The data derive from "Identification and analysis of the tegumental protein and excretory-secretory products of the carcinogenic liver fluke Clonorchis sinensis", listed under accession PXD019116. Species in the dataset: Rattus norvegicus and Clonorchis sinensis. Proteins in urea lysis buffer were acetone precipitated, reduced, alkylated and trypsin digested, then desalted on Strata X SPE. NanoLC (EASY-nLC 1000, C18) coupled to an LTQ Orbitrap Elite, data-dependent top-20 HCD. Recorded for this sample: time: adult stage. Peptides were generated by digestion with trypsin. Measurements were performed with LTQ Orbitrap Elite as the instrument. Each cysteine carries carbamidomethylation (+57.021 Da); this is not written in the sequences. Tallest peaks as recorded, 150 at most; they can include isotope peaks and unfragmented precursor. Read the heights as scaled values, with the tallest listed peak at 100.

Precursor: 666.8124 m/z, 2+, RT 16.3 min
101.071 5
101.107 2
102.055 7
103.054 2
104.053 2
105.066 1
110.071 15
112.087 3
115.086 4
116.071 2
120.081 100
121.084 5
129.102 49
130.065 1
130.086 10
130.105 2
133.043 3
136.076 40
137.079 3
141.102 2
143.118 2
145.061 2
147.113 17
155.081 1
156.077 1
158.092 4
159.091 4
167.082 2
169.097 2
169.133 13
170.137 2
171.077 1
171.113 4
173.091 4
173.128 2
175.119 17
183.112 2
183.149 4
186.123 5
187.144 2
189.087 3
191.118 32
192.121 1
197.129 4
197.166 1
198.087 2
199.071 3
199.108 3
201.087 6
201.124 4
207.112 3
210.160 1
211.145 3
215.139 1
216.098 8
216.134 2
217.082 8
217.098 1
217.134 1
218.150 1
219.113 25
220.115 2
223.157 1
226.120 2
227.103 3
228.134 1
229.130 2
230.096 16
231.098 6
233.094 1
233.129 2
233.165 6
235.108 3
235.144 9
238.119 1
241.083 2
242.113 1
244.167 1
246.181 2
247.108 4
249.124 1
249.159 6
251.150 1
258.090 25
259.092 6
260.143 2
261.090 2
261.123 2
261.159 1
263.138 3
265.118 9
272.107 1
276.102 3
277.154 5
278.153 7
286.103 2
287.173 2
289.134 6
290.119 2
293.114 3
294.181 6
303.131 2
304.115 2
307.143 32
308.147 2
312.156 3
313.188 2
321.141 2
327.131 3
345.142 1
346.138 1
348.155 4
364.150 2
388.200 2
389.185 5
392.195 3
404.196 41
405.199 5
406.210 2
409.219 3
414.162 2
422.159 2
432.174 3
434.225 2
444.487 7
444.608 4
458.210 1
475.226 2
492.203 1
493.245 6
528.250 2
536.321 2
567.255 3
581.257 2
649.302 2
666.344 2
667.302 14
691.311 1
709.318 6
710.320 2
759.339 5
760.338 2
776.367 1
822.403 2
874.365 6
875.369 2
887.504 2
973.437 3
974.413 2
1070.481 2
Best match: FAEYLSESQMK, 99%
Chemical formula: C59H89N13O20S | Theoretical neutral mass: 1331.6068 Da | Precursor error: +2.6 ppm | Explained intensity: 43% | Backbone bonds with an ion: 8 of 10 | Neutral mass: 1331.610 Da
Peak labels:
| m/z | ion |
|---|---|
| 101.071 | immonium Q |
| 101.107 | immonium K |
| 102.055 | immonium E |
| 104.053 | immonium M |
| 120.081 | immonium F |
| 121.084 | immonium F+i |
| 129.102 | y1-H2O |
| 130.086 | y1-NH3 |
| 130.105 | y1-H2O+i |
| 136.076 | immonium Y |
| 137.079 | immonium Y+i |
| 147.113 | y1 |
| 191.118 | a2 |
| 192.121 | a2+i |
| 219.113 | b2 |
| 220.115 | b2+i |
| 260.143 | y2-H2O |
| 278.153 | y2 |
| 286.103 | internal SES-H2O |
| 303.131 | y5-NH3^2 |
| 304.115 | internal SES |
| 327.131 | internal ESQ-H2O |
| 345.142 | internal ESQ |
| 346.138 | internal AEY-H2O |
| 348.155 | b3 |
| 364.150 | internal AEY |
| 388.200 | y3-H2O |
| 389.185 | y3-NH3 |
| 406.210 | y3 |
| 432.174 | internal SESQ |
| 493.245 | y4 |
| 691.311 | y6-H2O |
| 709.318 | y6 |
| 710.320 | y6+i |
| 822.403 | y7 |